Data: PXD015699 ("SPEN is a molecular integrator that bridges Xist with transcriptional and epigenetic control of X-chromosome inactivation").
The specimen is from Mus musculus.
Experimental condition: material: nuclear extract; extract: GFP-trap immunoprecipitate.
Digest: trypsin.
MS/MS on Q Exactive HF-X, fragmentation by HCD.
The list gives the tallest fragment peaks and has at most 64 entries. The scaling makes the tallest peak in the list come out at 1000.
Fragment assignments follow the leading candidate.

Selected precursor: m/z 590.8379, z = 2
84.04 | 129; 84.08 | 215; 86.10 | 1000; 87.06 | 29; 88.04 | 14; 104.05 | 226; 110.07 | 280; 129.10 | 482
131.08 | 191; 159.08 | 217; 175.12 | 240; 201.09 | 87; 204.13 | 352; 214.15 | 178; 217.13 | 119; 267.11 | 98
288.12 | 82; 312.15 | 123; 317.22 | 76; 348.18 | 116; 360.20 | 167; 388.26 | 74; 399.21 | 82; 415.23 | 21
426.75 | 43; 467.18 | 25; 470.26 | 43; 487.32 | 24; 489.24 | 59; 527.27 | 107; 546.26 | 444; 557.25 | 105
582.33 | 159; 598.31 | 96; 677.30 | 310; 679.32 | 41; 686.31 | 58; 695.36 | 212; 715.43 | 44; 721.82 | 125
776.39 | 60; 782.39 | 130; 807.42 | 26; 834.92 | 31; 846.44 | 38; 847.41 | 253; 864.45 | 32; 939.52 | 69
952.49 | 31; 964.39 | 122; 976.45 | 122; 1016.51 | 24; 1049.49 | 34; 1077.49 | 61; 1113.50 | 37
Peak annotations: Imm-Q-17 (84.04), Imm-K-17 (84.08), Imm-L/I (86.10), Imm-D (88.04), Imm-H (110.07), y1-18 (129.10), y2 (204.13), a2 (214.15), b3-17 (312.15), y3 (317.22), y4 (388.26), y8^2 (426.75), y9^2 (470.26), y5 (487.32), prec-17^2 (582.33), y7 (715.43), b7-17 (776.39), b8-18 (846.44), b8-17 (847.41), b8 (864.45), y9 (939.52)
Peptide matches: {"QISHDLVAIGK": "99%"}
Molecular formula: C52H89N15O16 | Calculated mass: 1179.6612 Da | Error: +0.1 ppm | Protein's organism: Mus musculus | Neutral mass: 1179.661 Da | Order taken from the database: Q1-I2, D5-L6, G10-K11
Probably co-isolated: ESLAEEHEGLMGEGQR/3 at m/z 591.27, with y1 (175.12), y3 (360.20), y4 (489.24), y5 (546.26), y6 (677.30), y9 (976.45), y10 (1113.50)